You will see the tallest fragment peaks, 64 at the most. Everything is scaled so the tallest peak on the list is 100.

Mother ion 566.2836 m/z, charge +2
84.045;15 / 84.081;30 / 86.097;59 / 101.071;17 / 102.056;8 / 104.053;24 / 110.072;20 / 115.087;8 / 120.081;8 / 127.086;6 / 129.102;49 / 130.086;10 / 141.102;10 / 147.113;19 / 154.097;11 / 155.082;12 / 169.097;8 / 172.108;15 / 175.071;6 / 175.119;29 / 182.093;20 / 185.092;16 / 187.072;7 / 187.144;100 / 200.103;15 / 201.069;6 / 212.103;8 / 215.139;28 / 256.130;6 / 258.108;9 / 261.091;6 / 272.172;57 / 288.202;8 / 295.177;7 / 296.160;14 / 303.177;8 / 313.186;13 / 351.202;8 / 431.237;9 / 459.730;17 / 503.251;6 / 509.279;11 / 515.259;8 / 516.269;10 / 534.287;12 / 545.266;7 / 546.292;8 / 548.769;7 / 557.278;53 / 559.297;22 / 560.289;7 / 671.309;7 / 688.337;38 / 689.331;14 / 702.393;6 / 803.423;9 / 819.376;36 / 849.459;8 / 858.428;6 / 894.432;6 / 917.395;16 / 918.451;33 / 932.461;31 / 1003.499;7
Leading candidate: QALMEQQQR
Probability: 99%
Calculated mass: 1130.5502 Da | Backbone bonds with an ion: 8 of 8 | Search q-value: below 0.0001 | Taxon: Homo sapiens | Measured neutral mass: 1130.553 Da
Marked peaks: 175.119 [y1], 303.177 [y2], 431.237 [y3], 559.297 [y4], 688.337 [y5], 819.376 [y6], 932.461 [y7], 1003.499 [y8], 200.103 [b2], 313.186 [b3], 671.309 [y5-17], 182.093 [b2-18], 295.177 [b3-18], 296.160 [b3-17], 101.071 [a1], 172.108 [a2], 557.278 [precursor-18^2], 84.045 [immonium E-18], 86.097 [immonium L/I], 102.056 [immonium E], 104.053 [immonium M]

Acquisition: Species listed for the study: Homo sapiens and Mus musculus. Proteolytic enzyme: trypsin. Note that the instrument was Q Exactive.